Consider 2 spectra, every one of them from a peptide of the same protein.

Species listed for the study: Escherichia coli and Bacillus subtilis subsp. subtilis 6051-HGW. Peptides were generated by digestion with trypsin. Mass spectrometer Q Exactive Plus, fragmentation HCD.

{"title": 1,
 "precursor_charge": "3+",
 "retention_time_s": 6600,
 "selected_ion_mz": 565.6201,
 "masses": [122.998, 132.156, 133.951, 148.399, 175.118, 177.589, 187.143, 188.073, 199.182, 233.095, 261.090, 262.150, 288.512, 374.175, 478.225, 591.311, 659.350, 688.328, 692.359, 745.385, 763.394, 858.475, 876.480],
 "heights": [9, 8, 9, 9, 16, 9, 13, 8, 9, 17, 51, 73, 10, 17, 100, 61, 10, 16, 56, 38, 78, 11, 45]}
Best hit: MEILNSMLATLSESR, probability 0.99
Labelled peaks: y1 at 175.118 | y2 at 262.150 | y4 at 478.225 | y5 at 591.311 | y6 at 692.359 | y7 at 763.394 | y8 at 876.480 | b2 at 261.090 | b3 at 374.175 | b6 at 688.328 | y7-H2O at 745.385 | y8-H2O at 858.475 | a2 at 233.095

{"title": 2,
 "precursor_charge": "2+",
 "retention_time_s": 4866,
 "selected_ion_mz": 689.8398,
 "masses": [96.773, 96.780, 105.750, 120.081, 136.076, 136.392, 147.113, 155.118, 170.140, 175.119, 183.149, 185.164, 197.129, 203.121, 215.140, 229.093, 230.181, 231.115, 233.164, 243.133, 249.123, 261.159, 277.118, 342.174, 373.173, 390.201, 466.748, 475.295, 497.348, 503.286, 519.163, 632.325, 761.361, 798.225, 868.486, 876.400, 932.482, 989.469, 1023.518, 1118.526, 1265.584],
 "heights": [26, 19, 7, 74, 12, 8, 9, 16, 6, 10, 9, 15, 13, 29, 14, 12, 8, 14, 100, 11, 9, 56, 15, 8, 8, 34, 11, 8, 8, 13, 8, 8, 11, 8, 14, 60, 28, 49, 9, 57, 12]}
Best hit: LFEIDEELNEK, probability 0.99
Labelled peaks: y1 at 147.113 | y5 at 632.325 | y6 at 761.361 | y9 at 1118.526 | y10 at 1265.584 | b2 at 261.159 | b3 at 390.201 | b4 at 503.286 | b7 at 876.400 | b8 at 989.469 | y3-NH3 at 373.173 | a2 at 233.164 | internal EI-CO at 215.140 | internal EI at 243.133 | internal FE-CO at 249.123 | internal FE at 277.118 | immonium F at 120.081

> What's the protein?
Polyribonucleotide nucleotidyltransferase (pnp, P50849, Bacillus subtilis).

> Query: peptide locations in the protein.
LFEIDEELNEK (235-245), MEILNSMLATLSESR (532-546).

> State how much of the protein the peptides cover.
26 of its 705 residues (4%).